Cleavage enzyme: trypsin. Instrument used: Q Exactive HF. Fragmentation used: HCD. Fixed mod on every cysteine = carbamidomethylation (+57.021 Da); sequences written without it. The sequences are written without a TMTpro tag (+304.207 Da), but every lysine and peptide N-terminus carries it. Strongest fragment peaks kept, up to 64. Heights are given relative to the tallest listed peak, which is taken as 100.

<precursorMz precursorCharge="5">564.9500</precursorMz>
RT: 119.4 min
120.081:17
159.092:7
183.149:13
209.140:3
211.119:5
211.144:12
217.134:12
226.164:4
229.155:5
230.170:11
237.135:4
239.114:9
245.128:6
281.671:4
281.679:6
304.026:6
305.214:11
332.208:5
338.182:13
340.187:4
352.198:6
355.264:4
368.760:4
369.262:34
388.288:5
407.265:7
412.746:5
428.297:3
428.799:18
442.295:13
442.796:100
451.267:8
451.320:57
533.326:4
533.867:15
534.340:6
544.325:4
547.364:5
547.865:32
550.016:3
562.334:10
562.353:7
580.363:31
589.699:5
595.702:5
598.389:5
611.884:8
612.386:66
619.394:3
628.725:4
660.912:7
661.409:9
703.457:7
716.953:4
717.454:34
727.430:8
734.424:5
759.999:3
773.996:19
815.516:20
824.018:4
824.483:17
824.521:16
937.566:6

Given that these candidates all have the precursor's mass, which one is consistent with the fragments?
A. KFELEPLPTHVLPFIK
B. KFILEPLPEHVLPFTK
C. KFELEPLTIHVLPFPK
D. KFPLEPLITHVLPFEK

D; KFPLEPLITHVLPFEK. Ion types: b and y; matched: 4 for A, 5 for B, 4 for C and 18 for D.

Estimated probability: 99%
Peak labels: 120.081 is imm F, 183.149 is PL-28 internal, 209.140 is HV-28 internal, 211.119 is TH-28 internal, 211.144 is PL internal, 217.134 is FP-28 internal, 226.164 is y(1)(2+), 237.135 is HV internal, 239.114 is TH internal, 245.128 is FP internal, 281.679 is y(2)-18(2+), 305.214 is whole tag, 338.182 is THV internal, 340.187 is PLE internal, 352.198 is ITH internal, 369.262 is b(1)(2+), 412.746 is y(4)(2+), 442.796 is b(2)(2+), 451.267 is ITHV internal, 451.320 is y(1), 533.326 is y(11)(3+), 547.865 is b(4)(2+), 562.334 is PLITH internal, 562.353 is y(2)-18, 580.363 is y(2), 595.702 is b(10)(3+), 612.386 is b(5)(2+), 628.725 is b(11)(3+), 660.912 is b(6)(2+), 661.409 is b(6)(2+) 13C, 717.454 is b(7)(2+), 727.430 is y(3), 773.996 is b(8)(2+), 815.516 is b(9)-18(2+), 824.483 is y(4), 824.521 is b(9)(2+), 937.566 is y(5)